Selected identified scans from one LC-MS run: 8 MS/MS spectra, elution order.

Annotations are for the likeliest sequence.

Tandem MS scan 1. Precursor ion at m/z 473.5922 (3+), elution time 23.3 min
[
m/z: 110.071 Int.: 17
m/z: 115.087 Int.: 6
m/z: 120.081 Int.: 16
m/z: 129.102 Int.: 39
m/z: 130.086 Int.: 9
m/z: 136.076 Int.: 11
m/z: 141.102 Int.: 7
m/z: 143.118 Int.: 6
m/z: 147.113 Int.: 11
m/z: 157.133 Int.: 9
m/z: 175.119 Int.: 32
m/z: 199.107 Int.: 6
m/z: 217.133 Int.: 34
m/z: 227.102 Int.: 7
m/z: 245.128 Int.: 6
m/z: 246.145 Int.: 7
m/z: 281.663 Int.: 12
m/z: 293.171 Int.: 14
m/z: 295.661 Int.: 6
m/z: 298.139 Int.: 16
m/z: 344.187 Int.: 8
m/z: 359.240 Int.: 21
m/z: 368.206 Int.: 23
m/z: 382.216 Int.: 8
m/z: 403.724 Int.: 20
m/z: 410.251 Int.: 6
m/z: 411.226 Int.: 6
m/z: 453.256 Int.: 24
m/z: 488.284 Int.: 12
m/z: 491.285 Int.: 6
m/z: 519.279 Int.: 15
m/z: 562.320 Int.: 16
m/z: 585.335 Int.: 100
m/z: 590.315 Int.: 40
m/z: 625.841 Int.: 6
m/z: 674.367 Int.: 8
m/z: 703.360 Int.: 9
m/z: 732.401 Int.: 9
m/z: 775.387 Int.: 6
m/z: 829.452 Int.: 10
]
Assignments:
175.119  y1 +R
359.240  y3 +AL
488.284  y4 +E
585.335  y5 +P
293.171  y5^2
732.401  y6 +F
829.452  y7 +P
625.841  y10^2 +QRH
674.367  y11^2 +P
453.256  b4
590.315  b5 +H
295.661  b5^2
344.187  b6^2 +P
141.102  a2
562.320  a5
199.107  PE-CO internal
217.133  PF-CO internal
227.102  PE internal
245.128  PF internal
298.139  PEA internal
411.226  PEAL internal
519.279  PQRH internal
110.071  imm(H)
120.081  imm(F)
Top hit: APQRHPFPEALR
Confidence: 99%
Modified residues: none
Observed mass: 1417.755 Da
Order not shown by the fragments: Q3-R4, A10-L11

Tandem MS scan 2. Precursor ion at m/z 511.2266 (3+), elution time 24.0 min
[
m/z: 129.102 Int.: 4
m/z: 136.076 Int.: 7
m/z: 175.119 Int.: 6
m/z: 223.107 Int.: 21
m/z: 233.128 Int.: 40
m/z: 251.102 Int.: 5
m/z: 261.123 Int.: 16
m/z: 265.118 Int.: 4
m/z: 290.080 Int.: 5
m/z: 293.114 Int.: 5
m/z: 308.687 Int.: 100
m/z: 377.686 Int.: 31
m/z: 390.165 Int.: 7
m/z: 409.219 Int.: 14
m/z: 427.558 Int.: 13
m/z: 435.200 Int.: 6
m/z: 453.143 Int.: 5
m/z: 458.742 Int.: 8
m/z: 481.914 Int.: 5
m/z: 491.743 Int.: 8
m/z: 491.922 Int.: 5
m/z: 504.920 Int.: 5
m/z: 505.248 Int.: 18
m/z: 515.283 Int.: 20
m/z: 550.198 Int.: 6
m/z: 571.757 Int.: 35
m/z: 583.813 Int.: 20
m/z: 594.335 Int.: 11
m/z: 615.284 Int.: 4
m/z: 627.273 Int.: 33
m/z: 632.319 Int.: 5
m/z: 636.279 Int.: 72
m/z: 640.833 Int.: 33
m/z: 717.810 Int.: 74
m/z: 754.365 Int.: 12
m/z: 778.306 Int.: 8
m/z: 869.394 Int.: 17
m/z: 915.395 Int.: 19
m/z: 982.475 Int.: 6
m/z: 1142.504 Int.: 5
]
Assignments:
175.119  y1 +R
409.219  y3 +SF
594.335  y5 +GK
754.365  y6 +C(cam)
377.686  y6^2
869.394  y7 +D
435.200  y7^2
982.475  y8 +I
491.743  y8^2
1142.504  y9 +C(cam)
571.757  y9^2
636.279  y10^2 +E
717.810  y11^2 +Y
261.123  b2 +PY
390.165  b3 +E
550.198  b4 +C(cam)
778.306  b6 +ID
627.273  y10-H2O^2
233.128  a2
265.118  YE-CO internal
290.080  EC(cam) internal
293.114  YE internal
453.143  YEC(cam) internal
136.076  imm(Y)
Top hit: PYEC(cam)IDC(cam)GKSFR
Confidence: 99%
Modified residues: carbamidomethylation on C4 and carbamidomethylation on C7
Observed mass: 1530.658 Da
Order not shown by the fragments: G8-K9, S10-F11

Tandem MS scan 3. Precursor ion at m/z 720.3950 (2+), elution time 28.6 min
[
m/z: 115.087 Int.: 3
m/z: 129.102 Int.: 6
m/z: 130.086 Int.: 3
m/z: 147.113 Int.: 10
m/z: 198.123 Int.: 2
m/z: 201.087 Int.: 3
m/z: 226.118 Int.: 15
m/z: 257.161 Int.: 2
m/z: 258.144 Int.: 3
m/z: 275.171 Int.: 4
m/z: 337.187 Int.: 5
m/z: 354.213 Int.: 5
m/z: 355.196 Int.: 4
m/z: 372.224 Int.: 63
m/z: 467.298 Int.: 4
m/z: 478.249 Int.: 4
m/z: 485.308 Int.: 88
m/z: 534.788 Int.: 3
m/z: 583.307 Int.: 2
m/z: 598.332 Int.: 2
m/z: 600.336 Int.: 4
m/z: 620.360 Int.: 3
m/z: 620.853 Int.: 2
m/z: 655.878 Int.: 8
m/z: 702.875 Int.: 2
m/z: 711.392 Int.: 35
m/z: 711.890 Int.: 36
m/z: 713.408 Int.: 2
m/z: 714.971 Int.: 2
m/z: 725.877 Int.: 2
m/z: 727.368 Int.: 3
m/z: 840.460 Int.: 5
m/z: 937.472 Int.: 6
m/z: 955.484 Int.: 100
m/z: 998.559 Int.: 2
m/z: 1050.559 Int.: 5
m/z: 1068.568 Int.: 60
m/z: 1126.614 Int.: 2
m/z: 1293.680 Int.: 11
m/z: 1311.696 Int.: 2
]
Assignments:
147.113  y1 +K
275.171  y2 +Q
372.224  y3 +P
485.308  y4 +L
600.336  y5 +D
713.408  y6 +L
998.559  y8 +RE
1126.614  y9 +Q
620.360  y10^2 +I
655.878  y11^2 +A
201.087  b2 +EA
598.332  b5 +IQR
727.368  b6 +E
840.460  b7 +L
955.484  b8 +D
478.249  b8^2
1068.568  b9 +L
534.788  b9^2
583.307  b10^2 +P
1293.680  b11 +Q
129.102  y1-H2O
130.086  y1-NH3
257.161  y2-H2O
258.144  y2-NH3
354.213  y3-H2O
355.196  y3-NH3
467.298  y4-H2O
937.472  b8-H2O
1050.559  b9-H2O
711.392  precursor-H2O^2
711.890  precursor-NH3^2
198.123  PQ-CO internal
226.118  PQ internal
Top hit: EAIQRELDLPQK
Confidence: 99%
Modified residues: none
Observed mass: 1438.775 Da
Order not shown by the fragments: none

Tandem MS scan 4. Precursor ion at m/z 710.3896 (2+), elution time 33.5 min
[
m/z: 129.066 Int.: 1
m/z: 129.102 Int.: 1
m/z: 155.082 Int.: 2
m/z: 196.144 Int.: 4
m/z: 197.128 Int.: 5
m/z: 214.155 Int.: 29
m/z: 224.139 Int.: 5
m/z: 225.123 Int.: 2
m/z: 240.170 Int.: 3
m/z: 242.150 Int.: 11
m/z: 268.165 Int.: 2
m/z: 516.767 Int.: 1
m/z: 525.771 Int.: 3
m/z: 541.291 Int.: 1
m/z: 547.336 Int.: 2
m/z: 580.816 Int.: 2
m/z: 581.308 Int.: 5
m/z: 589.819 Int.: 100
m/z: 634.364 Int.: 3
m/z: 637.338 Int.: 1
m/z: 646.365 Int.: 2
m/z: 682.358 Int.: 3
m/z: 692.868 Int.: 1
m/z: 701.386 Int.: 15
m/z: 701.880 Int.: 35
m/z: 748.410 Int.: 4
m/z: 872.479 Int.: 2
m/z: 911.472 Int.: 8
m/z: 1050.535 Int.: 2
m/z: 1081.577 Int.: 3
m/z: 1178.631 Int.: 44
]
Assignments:
547.336  y4
634.364  y5 +S
748.410  y6 +N
911.472  y7 +Y
1081.577  y9 +GI
541.291  y9^2
1178.631  y10 +P
589.819  y10^2
646.365  y11^2 +I
242.150  b2 +QI
637.338  b11^2
129.102  y1-H2O
580.816  y10-H2O^2
581.308  y10-NH3^2
224.139  b2-H2O
225.123  b2-NH3
214.155  a2
701.386  precursor-H2O^2
701.880  precursor-NH3^2
155.082  PG internal
268.165  IPG internal
Top hit: QIPGIYNSPFRK
Confidence: 99%
Modified residues: none
Observed mass: 1418.765 Da
Order not shown by the fragments: G4-I5, P9-R11

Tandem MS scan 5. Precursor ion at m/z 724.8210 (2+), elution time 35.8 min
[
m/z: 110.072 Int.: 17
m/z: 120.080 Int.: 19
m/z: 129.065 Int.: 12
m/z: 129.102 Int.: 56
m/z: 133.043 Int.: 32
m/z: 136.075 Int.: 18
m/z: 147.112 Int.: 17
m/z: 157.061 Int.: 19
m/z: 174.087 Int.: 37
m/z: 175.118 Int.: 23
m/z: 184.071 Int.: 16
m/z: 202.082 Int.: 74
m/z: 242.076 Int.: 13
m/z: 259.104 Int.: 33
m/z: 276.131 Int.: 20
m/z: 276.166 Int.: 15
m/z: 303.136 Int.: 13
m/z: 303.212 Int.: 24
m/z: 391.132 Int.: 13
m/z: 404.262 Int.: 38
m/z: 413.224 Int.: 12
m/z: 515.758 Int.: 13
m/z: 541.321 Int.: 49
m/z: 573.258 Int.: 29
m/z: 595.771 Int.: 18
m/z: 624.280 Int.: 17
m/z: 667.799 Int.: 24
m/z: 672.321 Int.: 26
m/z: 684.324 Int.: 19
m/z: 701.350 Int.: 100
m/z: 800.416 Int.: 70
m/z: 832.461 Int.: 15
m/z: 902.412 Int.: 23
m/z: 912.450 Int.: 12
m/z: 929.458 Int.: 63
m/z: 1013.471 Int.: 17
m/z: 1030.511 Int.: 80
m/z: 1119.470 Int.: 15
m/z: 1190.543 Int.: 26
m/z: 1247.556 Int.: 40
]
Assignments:
147.112  y1 +K
303.212  y2 +R
404.262  y3 +T
541.321  y4 +H
701.350  y5 +C(cam)
800.416  y6 +V
929.458  y7 +E
1030.511  y8 +T
515.758  y8^2
1190.543  y9 +C(cam)
595.771  y9^2
1247.556  y10 +G
624.280  y10^2
667.799  y11^2 +S
202.082  b2 +NS
259.104  b3 +G
129.102  y1-H2O
684.324  y5-NH3
1013.471  y8-NH3
184.071  b2-H2O
242.076  b3-NH3
174.087  a2
110.072  imm(H)
133.043  imm(C(cam))
Top hit: NSGC(cam)TEVC(cam)HTRK
Confidence: 99%
Modified residues: carbamidomethylation on C4 and carbamidomethylation on C8
Observed mass: 1447.627 Da
Order not shown by the fragments: none

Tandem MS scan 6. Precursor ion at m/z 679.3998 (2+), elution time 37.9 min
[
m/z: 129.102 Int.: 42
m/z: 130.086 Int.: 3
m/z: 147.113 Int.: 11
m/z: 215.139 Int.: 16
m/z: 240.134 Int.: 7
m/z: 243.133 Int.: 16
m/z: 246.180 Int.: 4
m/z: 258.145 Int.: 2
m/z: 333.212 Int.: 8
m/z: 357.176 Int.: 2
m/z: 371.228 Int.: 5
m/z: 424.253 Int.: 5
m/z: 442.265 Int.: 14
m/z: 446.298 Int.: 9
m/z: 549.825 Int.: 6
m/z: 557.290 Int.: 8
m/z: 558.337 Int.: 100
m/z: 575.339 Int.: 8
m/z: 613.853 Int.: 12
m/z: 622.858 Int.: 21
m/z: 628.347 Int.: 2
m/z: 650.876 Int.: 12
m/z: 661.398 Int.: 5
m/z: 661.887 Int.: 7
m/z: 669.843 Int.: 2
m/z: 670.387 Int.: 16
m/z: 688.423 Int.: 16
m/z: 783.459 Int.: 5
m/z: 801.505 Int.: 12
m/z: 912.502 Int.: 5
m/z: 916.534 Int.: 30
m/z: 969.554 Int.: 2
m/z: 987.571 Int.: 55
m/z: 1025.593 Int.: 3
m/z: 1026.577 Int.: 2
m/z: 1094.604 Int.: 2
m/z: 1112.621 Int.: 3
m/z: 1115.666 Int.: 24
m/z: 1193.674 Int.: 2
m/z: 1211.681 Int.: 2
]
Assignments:
147.113  y1 +K
246.180  y2 +V
333.212  y3 +S
446.298  y4 +L
575.339  y5 +E
688.423  y6 +L
801.505  y7 +I
916.534  y8 +D
987.571  y9 +A
1115.666  y10 +K
558.337  y10^2
622.858  y11^2 +E
243.133  b2 +LE
371.228  b3 +K
442.265  b4 +A
557.290  b5 +D
783.459  b7 +IL
912.502  b8 +E
1025.593  b9 +L
1112.621  b10 +S
1211.681  b11 +V
129.102  y1-H2O
130.086  y1-NH3
969.554  y9-H2O
549.825  y10-NH3^2
613.853  y11-H2O^2
424.253  b4-H2O
1094.604  b10-H2O
1193.674  b11-H2O
215.139  a2
240.134  EK-H2O internal
258.145  EK internal
Top hit: LEKADILELSVK
Confidence: 99%
Modified residues: none
Observed mass: 1356.785 Da
Order not shown by the fragments: none

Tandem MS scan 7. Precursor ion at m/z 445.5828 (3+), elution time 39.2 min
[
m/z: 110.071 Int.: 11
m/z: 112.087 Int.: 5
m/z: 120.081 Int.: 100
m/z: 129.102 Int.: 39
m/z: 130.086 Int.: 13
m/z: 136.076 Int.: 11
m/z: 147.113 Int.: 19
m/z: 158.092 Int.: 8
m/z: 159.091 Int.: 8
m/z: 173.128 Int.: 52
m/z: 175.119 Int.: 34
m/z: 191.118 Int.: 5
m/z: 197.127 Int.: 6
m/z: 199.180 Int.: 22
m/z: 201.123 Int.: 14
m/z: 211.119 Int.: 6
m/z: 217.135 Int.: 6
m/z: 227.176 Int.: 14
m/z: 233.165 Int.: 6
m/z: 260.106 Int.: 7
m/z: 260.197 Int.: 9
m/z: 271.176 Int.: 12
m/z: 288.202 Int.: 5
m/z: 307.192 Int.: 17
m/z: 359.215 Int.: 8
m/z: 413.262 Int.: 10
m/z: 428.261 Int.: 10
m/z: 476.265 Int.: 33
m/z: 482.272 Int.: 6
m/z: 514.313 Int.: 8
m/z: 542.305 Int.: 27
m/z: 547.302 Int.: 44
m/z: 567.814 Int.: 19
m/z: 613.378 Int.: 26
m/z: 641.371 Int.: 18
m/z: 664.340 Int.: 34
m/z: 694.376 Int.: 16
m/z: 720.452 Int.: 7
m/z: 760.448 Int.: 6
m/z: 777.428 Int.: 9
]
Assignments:
175.119  y1 +R
288.202  y2 +I
476.265  y4 +GM
547.302  y5 +A
694.376  y6 +F
567.814  y10^2
201.123  b2 +SL
428.261  b4 +AR
542.305  b5 +N
641.371  b6 +V
158.092  y1-NH3
271.176  y2-NH3
173.128  a2
514.313  a5
613.378  a6
260.106  AGM internal
112.087  imm(R-NH3)
120.081  imm(F)
Top hit: SLARNVFAGMIR
Confidence: 99%
Modified residues: none
Observed mass: 1333.727 Da
Order not shown by the fragments: S1-L2, A3-R4, G9-M10

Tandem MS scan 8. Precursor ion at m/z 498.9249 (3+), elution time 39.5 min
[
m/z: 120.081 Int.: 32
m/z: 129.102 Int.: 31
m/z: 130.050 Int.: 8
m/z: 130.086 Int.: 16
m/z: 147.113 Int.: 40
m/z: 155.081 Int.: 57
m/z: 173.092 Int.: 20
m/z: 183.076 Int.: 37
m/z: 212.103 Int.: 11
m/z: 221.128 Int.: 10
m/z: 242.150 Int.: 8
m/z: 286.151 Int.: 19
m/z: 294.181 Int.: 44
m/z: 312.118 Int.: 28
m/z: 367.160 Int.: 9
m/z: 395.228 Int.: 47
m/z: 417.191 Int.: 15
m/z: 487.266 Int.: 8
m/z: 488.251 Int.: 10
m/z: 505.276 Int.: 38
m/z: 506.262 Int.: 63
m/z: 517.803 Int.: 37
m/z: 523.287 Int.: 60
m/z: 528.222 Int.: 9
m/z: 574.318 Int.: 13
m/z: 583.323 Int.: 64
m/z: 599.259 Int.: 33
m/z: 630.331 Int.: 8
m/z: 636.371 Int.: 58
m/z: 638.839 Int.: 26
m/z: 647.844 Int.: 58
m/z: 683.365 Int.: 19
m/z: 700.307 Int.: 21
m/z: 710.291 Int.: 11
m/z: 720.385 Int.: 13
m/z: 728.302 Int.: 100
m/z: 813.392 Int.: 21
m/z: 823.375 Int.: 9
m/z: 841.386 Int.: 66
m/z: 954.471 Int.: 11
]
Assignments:
147.113  y1 +K
294.181  y2 +F
395.228  y3 +T
523.287  y4 +Q
636.371  y5 +I
517.803  y8^2 +REL
583.323  y9^2 +M
647.844  y10^2 +E
683.365  y11^2 +A
129.102  y1-H2O
130.086  y1-NH3
505.276  y4-H2O
506.262  y4-NH3
574.318  y9-H2O^2
638.839  y10-H2O^2
183.076  b2-H2O
312.118  b3-H2O
599.259  b5-H2O
728.302  b6-H2O
841.386  b7-H2O
954.471  b8-H2O
173.092  a2
242.150  IQ internal
286.151  RE internal
417.191  EMR internal
120.081  imm(F)
Top hit: EAEMRELIQTFK
Confidence: 99%
Modified residues: none
Observed mass: 1493.753 Da
Order not shown by the fragments: R5-L7

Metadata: Sample details: run type: standard. These are HCD spectra. These are synthetic peptides, not a digest.